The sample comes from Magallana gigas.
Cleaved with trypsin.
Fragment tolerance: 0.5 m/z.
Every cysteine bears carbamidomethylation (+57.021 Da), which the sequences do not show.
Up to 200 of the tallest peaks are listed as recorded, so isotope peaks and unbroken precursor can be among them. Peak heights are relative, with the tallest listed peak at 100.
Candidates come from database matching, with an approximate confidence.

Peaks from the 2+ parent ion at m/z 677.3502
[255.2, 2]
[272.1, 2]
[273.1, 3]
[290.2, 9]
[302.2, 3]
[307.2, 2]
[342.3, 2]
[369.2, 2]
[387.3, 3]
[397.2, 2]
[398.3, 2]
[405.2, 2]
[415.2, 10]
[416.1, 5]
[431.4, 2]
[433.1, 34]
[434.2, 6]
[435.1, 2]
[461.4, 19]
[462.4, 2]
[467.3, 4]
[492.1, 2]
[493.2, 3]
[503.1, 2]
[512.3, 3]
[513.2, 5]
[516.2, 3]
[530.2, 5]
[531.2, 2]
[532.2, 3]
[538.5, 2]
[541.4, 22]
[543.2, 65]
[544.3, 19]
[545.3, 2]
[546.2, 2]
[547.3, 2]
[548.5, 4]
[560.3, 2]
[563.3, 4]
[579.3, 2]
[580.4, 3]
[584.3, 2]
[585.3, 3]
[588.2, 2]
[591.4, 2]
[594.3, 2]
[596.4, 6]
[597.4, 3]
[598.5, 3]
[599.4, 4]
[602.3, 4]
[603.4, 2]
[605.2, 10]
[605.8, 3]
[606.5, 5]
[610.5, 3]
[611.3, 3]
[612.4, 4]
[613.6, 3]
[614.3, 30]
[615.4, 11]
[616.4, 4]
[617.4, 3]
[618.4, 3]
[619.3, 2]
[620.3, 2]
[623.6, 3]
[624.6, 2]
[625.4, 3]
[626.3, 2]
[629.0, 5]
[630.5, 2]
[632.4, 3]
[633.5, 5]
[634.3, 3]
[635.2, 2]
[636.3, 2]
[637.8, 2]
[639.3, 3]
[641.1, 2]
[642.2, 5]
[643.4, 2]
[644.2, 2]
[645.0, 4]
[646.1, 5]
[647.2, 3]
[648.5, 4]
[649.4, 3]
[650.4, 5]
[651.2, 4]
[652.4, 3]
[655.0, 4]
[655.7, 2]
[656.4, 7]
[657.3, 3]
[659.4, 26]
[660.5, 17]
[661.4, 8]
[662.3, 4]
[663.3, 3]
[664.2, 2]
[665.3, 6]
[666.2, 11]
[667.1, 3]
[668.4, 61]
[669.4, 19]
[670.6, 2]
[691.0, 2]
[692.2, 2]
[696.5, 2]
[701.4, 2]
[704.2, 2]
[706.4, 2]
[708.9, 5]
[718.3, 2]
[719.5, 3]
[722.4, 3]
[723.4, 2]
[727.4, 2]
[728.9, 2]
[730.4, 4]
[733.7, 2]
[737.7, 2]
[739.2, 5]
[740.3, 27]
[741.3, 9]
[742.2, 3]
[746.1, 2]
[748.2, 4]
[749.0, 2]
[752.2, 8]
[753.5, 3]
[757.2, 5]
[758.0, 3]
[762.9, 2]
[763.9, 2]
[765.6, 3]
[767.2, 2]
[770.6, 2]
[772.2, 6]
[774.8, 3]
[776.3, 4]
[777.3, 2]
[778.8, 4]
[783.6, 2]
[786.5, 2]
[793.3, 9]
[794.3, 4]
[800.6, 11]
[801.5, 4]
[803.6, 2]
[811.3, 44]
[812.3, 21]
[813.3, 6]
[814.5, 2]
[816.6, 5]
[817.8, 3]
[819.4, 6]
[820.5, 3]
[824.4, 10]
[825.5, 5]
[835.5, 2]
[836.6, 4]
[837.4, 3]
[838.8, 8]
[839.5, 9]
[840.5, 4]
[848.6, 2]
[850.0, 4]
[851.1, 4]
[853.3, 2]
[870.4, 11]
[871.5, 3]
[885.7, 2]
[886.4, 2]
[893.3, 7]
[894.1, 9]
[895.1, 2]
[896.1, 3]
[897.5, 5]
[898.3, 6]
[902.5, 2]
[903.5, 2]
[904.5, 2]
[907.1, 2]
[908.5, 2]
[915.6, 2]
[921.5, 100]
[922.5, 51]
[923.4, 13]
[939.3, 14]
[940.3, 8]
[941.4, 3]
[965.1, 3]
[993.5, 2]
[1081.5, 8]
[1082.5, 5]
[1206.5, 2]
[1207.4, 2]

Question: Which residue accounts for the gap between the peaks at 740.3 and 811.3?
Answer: Between the peaks lies a gap of 71.0, matching alanine (A), for which the residue mass is 71.0.

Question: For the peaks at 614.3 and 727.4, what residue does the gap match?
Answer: Peak-to-peak difference 113.1; matches leucine or isoleucine (L/I), residue mass 113.1.

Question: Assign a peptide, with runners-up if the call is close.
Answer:
1) GSQCPPLAPGTLR, 99%

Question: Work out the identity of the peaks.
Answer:
ion	m/z
b(3)	273.1
b(4)-H2O	415.2
b(4)	433.1
b(4) iso1	434.2
y(9)++	461.4
b(5)-NH3	513.2
b(5)	530.2
b(5) iso1	531.2
y(10)++	541.4
y(5)	543.2
y(5) iso1	544.3
y(11)++	605.2
y(6)	614.3
y(6) iso1	615.4
parent-H2O++	668.4
y(7)	727.4
b(7)	740.3
b(7) iso1	741.3
b(8)-H2O	793.3
b(8)	811.3
b(8) iso1	812.3
y(8)	824.4
y(8) iso1	825.5
y(9)-H2O	903.5
y(9)	921.5
y(9) iso1	922.5
y(10)	1081.5
y(10) iso1	1082.5

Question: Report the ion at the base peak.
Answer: The peak at m/z 921.5 is y(9): the last 9 residues (PPLAPGTLR), charge 1+.

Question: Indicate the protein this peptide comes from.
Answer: Glutathione S-transferase omega (A0A8W8K0E5), residues 39 to 51; the same sequence is also encoded elsewhere (other genes: 2).

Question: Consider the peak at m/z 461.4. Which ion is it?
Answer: What appears at m/z 461.4 is y(9)++, namely the last 9 residues (PPLAPGTLR), charge 2+.